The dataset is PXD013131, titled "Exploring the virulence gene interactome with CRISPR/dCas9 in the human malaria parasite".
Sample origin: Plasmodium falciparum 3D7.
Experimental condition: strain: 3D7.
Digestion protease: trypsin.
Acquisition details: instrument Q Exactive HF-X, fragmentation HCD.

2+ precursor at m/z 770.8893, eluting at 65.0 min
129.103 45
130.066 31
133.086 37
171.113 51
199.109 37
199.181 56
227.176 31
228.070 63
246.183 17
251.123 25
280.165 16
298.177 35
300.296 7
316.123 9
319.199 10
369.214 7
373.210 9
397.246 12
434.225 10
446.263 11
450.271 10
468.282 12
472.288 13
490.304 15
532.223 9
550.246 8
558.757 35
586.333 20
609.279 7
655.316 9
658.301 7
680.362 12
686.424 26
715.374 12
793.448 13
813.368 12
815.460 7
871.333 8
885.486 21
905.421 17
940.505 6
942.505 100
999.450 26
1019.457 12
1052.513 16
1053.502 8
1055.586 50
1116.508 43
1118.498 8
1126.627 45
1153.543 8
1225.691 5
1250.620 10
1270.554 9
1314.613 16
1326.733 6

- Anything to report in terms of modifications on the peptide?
  Yes, list oxidation on M10.

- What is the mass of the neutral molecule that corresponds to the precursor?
  Evaluating 2 × (m/z − 1.00728) gives 1539.764 Da.

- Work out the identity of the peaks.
  246.18  y2 +VK
655.32  y5 +FM(ox)D
905.42  y7 +SY
1019.46  y8 +N
1116.51  y9 +P
558.76  y9(2+)
609.28  y10(2+) +T
1314.61  y11 +P
227.18  b2 +LI
129.10  y1-H2O
1052.51  y9-CH4SO
550.25  y9-NH3(2+)
1250.62  y11-CH4SO
199.18  a2

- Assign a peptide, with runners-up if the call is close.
  #1 LIPTPNSYFM(ox)DVK [secure]

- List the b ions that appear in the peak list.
  b2.

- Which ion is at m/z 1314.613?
  mz=1314.613; ion=y11; description=the last 11 residues (PTPNSYFMDVK), charge 1+

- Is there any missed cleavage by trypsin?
  No missed cleavages.

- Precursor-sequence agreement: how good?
  Expected m/z 770.8894; deviation -0.2 ppm.